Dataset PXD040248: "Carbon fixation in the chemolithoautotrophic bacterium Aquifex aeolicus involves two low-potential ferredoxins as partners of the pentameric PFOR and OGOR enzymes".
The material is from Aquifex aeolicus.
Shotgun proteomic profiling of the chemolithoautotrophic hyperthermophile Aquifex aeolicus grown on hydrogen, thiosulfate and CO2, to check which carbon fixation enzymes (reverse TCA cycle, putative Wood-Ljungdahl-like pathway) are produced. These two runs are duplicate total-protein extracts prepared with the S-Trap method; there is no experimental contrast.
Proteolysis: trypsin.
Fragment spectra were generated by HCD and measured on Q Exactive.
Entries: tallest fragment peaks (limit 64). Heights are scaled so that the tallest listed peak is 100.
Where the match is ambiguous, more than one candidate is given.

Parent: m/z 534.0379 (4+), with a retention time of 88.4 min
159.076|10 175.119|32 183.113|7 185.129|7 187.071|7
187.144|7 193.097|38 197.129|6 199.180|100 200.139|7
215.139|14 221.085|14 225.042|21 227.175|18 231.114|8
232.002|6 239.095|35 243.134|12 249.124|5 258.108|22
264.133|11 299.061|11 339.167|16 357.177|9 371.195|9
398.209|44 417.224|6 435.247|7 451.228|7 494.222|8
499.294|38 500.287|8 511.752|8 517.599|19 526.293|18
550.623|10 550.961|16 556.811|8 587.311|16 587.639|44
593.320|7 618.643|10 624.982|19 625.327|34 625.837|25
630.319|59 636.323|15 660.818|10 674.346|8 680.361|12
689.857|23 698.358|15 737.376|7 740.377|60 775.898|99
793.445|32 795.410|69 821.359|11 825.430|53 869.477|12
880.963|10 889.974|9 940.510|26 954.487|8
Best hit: LIEQVATEHDLPERVVER (0.99)
PTMs: none
Calculated mass: 2132.1226 Da
Matched intensity: 47%
Bonds covered: 11 of 17
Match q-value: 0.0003
Protein: Transcription termination/antitermination protein NusA (nusA, O66618)
Order not shown by the fragments: P12-E17
Explained peaks: 175.119 (y1), 199.180 (a2), 215.139 (internal-IE-CO), 227.175 (b2), 243.134 (internal-IE), 258.108 (internal-EQ), 339.167 (internal-EQV-H2O), 357.177 (internal-EQV), 417.224 (y10^3+), 499.294 (y8^2+), 517.599 (y13^3+), 550.623 (y14^3+), 550.961 (y14^3+ iso1), 556.811 (y9^2+), 593.320 (y15^3+), 625.327 (b11^2+), 636.323 (y16^3+), 689.857 (y11^2+), 740.377 (y12^2+), 775.898 (y13^2+), 825.430 (y14^2+), 880.963 (y15-NH3^2+)